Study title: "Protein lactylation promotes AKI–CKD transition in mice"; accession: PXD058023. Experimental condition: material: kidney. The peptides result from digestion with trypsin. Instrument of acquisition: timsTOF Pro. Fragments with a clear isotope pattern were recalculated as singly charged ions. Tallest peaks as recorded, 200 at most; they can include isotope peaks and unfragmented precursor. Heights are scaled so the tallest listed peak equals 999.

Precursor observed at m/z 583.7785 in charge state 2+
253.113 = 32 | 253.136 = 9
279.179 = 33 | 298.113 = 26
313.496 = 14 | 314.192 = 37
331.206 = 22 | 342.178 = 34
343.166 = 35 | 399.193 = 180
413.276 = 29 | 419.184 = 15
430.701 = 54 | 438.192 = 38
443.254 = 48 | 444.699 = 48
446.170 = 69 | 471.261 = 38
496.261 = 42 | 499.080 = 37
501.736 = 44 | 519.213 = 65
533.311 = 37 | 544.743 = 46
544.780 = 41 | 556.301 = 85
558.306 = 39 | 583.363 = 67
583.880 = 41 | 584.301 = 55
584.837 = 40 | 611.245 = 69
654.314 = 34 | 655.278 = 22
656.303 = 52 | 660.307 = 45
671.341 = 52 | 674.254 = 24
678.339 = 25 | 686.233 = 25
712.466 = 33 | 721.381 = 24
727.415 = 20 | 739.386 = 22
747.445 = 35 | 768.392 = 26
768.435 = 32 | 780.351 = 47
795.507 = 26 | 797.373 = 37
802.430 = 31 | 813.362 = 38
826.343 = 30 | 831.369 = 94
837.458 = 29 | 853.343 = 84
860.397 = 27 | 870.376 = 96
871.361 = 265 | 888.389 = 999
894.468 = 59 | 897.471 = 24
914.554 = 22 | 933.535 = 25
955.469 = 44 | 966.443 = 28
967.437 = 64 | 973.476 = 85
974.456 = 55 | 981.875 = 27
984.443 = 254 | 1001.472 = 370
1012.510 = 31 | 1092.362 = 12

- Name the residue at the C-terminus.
  F (phenylalanine).

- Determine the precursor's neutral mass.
  1165.542 Da, the result of (m/z minus 1.00728) times 2.

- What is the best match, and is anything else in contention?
  NNLK[+86.0368]DC[+57.0215]GLF
Probability: 85%

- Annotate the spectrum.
  888.389 -> b7, 1001.472 -> b8, 871.361 -> b7-17, 984.443 -> b8-17, 870.376 -> b7-18, 831.369 -> b6, 973.476 -> a8, 611.245 -> y5, 446.170 -> internal DC[+57.0215]GL, 671.341 -> b5, 443.254 -> internal LK[+86.0368]D, 444.699 -> b7^2, 813.362 -> b6-18, 342.178 -> b3, 654.314 -> b5-17, 860.397 -> a7